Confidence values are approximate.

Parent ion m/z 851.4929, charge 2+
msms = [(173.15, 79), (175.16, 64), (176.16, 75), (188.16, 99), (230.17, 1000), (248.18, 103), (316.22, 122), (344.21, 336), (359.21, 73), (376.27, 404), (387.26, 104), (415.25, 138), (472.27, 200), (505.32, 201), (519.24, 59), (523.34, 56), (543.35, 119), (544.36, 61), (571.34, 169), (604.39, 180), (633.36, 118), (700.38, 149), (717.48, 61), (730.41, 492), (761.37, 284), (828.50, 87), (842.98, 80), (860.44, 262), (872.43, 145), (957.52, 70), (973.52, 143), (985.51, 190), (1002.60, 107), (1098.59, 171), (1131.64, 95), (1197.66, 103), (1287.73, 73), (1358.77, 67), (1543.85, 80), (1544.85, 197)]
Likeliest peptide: [+229.1629]-NAGVEGS[+27.9949]LIVEK[+229.1629], 90%
Chemical formula: C69[13C]8H130N16[15N]2O24
Calculated mass: 1700.9714 Da
Precursor mass error: -0.1 ppm
Share of listed intensity explained: 65%
Cleavages seen: 10 of 11
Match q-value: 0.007
Protein's organism: Homo sapiens
Neutral mass: 1700.971 Da
Peaks accounted for:
| m/z | ion |
|---|---|
| 230.17 | intact tag |
| 376.27 | y1 |
| 344.21 | b1 |
| 505.32 | y2 |
| 472.27 | b3 |
| 985.51 | b8 |
| 604.39 | y3 |
| 1098.59 | b9 |
| 571.34 | b4 |
| 700.38 | b5 |
| 872.43 | b7 |
| 415.25 | b2 |
| 316.22 | a1 |
| 543.35 | a4 |
| 1002.60 | y7 |
| 387.26 | a2 |
| 1197.66 | b10 |
| 1131.64 | y8 |
| 842.98 | parent-NH3(2+) |
| 1287.73 | y10 |
| 957.52 | a8 |
| 1358.77 | y11 |
| 717.48 | y4 |

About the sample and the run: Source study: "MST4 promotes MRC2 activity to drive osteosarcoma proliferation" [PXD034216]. The sample is from Homo sapiens. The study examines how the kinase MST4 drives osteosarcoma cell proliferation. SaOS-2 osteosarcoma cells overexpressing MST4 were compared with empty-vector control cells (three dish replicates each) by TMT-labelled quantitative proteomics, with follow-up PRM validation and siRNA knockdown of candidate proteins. Recorded for this sample: strain: SaOS-2; material: osteosarcoma cells; tmt mix: MST4 overexpression and empty vector control, three replicates each. The protein sample was treated with trypsin for digestion. How were the spectra acquired? On Orbitrap Fusion, using HCD.